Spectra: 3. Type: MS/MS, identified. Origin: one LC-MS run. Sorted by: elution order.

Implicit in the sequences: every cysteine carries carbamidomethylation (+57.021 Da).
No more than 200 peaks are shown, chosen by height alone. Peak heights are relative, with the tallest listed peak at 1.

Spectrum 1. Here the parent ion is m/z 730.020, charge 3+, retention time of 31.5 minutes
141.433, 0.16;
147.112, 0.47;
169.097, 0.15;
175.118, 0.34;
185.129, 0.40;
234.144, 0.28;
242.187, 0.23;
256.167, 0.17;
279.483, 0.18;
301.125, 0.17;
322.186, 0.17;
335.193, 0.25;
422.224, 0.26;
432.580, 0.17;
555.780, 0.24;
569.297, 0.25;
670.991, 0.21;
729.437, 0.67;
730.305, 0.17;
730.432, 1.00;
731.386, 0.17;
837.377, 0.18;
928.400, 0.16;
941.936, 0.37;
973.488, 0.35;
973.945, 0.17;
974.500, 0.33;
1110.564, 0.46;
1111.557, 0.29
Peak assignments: [(147.112, "y1+"), (1110.564, "y10+"), (941.936, "y17-CH4SO++"), (973.488, "y9+"), (974.500, "y9+ iso1"), (1111.557, "y10+ iso1"), (234.144, "y2+"), (422.224, "y4+"), (569.297, "y5+"), (335.193, "y3+"), (555.780, "y10++"), (242.187, "b2+"), (973.945, "y17++")]
Putative peptide: LKGEM[+15.9949]M[+15.9949]DLQHGSLFFSTSK (high, 90%)
Mods: oxidation on M5 and oxidation on M6
Species: Homo sapiens

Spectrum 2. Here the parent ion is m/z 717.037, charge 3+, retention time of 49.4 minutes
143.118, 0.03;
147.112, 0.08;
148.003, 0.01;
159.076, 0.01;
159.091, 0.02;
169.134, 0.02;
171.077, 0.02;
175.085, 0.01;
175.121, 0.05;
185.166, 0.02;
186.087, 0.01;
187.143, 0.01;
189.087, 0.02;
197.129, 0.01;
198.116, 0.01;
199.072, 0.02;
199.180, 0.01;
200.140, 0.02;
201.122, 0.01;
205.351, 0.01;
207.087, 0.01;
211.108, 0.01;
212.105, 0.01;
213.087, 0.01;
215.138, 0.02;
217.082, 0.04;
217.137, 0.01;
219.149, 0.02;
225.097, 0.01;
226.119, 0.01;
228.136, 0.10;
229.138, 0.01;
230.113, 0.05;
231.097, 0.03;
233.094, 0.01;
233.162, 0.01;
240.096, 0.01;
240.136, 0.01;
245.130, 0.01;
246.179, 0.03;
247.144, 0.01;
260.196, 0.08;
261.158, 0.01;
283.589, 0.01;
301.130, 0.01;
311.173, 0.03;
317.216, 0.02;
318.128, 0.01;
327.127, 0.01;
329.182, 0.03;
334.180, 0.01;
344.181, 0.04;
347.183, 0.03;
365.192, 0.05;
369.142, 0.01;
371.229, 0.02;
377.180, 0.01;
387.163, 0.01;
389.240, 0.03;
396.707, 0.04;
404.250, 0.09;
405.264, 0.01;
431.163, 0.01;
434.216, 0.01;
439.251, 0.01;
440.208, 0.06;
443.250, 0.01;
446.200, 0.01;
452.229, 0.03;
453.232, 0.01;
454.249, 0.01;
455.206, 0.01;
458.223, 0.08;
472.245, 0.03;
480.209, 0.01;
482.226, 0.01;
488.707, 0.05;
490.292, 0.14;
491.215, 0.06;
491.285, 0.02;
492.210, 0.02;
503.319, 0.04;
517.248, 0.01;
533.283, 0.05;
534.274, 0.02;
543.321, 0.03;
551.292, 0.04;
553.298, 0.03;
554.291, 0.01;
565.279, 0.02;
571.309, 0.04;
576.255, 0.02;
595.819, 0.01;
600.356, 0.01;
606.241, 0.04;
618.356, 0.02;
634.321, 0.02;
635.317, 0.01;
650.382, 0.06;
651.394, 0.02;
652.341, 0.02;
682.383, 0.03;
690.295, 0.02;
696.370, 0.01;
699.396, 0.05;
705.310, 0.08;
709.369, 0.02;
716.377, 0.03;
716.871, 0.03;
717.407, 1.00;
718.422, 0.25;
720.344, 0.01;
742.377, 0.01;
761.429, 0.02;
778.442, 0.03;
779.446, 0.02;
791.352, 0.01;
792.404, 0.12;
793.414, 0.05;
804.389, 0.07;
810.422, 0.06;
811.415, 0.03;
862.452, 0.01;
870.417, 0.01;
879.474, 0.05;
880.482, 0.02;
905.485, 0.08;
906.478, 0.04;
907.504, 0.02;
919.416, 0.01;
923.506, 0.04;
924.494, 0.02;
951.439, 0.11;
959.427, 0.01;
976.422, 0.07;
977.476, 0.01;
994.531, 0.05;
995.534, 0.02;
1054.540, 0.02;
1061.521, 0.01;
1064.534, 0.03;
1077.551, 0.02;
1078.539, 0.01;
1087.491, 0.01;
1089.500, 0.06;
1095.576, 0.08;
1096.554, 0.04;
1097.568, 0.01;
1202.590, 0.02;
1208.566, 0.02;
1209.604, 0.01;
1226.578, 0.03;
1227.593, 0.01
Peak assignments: [(792.404, "b8-H2O+"), (228.136, "b2+"), (404.250, "y4+"), (1095.576, "y10+"), (147.112, "y1+"), (905.485, "b9-H2O+"), (650.382, "y6+"), (810.422, "b8+"), (793.414, "b8-H2O+ iso1"), (533.283, "b5-H2O+"), (994.531, "y9+"), (365.192, "b3+"), (503.319, "y5+"), (923.506, "b9+"), (551.292, "b5+"), (396.707, "b8-H2O++"), (347.183, "b3-H2O+"), (778.442, "y7+"), (452.229, "b4+"), (246.179, "y2+"), (709.369, "b7+"), (317.216, "y3+"), (200.140, "a2+"), (761.429, "y7-NH3+"), (1077.551, "y10-H2O+"), (634.321, "b6-H2O+"), (534.274, "b5-NH3+"), (995.534, "y9+ iso1"), (1054.540, "b10+"), (652.341, "b6+"), (779.446, "y7+ iso1"), (492.210, "internal-DTQF"), (211.108, "b2-NH3+"), (318.128, "internal-TDT"), (453.232, "b4+ iso1"), (434.216, "b4-H2O+"), (1078.539, "y10-NH3+"), (1209.604, "y11-NH3+"), (977.476, "y9-NH3+"), (377.180, "internal-TQF"), (635.317, "b6-NH3+"), (862.452, "y8-NH3+"), (229.138, "b2+ iso1")]
Putative peptide: NLHSVTGTLMTDTQFVSAVK (very high, 99%)
Mods: none
Species: Homo sapiens

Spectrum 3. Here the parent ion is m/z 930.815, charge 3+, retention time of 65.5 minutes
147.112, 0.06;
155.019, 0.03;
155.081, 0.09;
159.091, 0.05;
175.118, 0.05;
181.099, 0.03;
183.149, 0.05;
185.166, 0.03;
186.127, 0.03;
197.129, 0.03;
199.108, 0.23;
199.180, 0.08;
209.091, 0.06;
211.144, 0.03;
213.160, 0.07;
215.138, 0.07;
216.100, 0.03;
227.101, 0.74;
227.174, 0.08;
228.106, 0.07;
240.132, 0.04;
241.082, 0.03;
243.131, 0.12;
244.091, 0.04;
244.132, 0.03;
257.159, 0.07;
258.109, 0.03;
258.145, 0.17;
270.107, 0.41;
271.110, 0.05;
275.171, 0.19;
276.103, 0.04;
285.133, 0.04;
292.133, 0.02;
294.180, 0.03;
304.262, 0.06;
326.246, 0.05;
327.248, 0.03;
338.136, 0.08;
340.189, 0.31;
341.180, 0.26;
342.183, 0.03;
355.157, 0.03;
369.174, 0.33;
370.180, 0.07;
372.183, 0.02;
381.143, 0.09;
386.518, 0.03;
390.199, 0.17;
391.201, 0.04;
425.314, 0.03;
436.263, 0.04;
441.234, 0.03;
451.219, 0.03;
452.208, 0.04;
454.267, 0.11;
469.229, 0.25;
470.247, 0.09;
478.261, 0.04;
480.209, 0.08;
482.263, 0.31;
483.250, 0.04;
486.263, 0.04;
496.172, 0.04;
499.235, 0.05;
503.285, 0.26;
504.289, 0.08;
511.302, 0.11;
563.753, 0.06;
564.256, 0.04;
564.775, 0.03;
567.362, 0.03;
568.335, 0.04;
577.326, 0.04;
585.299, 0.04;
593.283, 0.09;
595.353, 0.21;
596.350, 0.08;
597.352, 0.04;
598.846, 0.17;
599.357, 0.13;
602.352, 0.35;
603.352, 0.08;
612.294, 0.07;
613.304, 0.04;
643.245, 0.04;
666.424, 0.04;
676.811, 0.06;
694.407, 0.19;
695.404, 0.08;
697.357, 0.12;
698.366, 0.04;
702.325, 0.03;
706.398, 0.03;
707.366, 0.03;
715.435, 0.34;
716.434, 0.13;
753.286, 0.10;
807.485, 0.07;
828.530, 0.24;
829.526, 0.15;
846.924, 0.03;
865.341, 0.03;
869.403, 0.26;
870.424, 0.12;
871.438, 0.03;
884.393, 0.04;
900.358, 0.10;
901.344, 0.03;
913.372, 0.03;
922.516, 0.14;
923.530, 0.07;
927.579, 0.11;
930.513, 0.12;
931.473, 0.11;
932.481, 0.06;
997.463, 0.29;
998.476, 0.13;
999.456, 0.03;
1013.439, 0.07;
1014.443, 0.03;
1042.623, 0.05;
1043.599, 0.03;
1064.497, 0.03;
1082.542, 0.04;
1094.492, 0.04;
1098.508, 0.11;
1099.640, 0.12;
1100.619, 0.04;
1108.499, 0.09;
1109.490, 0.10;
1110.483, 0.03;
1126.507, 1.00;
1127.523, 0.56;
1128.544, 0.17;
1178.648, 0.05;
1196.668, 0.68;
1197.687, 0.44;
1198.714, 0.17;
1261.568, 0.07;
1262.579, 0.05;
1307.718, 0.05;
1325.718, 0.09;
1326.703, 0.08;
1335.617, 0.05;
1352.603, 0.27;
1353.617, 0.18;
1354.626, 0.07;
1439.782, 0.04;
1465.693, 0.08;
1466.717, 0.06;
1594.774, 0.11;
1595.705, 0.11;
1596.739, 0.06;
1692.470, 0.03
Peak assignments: [(1126.507, "b10+"), (227.101, "internal-EP"), (1196.668, "y11+"), (270.107, "internal-PGD"), (602.352, "y5+"), (715.435, "y6+"), (369.174, "internal-PGDV"), (482.263, "internal-PGDVI"), (340.189, "internal-PEL"), (997.463, "b9+"), (1352.603, "b12+"), (503.285, "y4+"), (869.403, "b8+"), (469.229, "internal-EPEL"), (828.530, "y7+"), (199.108, "internal-EP-CO"), (275.171, "y2+"), (1353.617, "b12+ iso1"), (598.846, "y11++"), (258.145, "y2-NH3+"), (390.199, "y3+"), (829.526, "y7+ iso1"), (716.434, "y6+ iso1"), (1099.640, "y10+"), (697.357, "b6+"), (243.131, "internal-EL"), (511.302, "b4+"), (927.579, "y8+"), (1109.490, "b10-NH3+"), (1325.718, "y12+"), (155.081, "internal-PG"), (1108.499, "b10-H2O+"), (199.180, "a2+"), (227.174, "b2+"), (603.352, "y5+ iso1"), (1465.693, "b13+"), (504.289, "y4+ iso1"), (257.159, "y2-H2O+"), (215.138, "internal-EL-CO"), (1354.626, "b12+ iso2"), (213.160, "internal-VI"), (370.180, "internal-PGDV iso1"), (228.106, "internal-EP iso1"), (612.294, "b11++"), (147.112, "y1+"), (209.091, "internal-EP-H2O"), (563.753, "b10++"), (676.811, "b12++"), (1307.718, "y12-H2O+"), (271.110, "internal-PGD iso1"), (1042.623, "y9+"), (499.235, "b9++"), (285.133, "internal-FH"), (244.091, "internal-DQ"), (698.366, "b6+ iso1"), (568.335, "b5+"), (564.256, "b10++ iso1"), (391.201, "y3+ iso1"), (486.263, "y4-NH3+"), (185.166, "internal-VI-CO"), (244.132, "internal-EL iso1"), (355.157, "internal-QEP"), (258.109, "internal-QE"), (425.314, "internal-VIIV"), (372.183, "y3-H2O+")]
Putative peptide: ILFHGEGDQEPELEPGDVIIVLDQK (very high, 99%)
Mods: none
Species: Homo sapiens

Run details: Sample species: Homo sapiens. The study compares the proteome of whole ejaculate with the proteomes of seminal plasma and spermatozoa separated from the same ejaculate. The aim is to judge whether ejaculate can serve as a simple specimen for protein markers of male fertility. Semen came from three healthy normozoospermic fertile donors; each fraction was measured by label-free shotgun proteomics with technical replicate injections. Experimental condition: material: spermatozoa; clinical group: healthy normozoospermic fertile. The digest was prepared with trypsin. Tandem mass spectra were obtained on Q Exactive HF.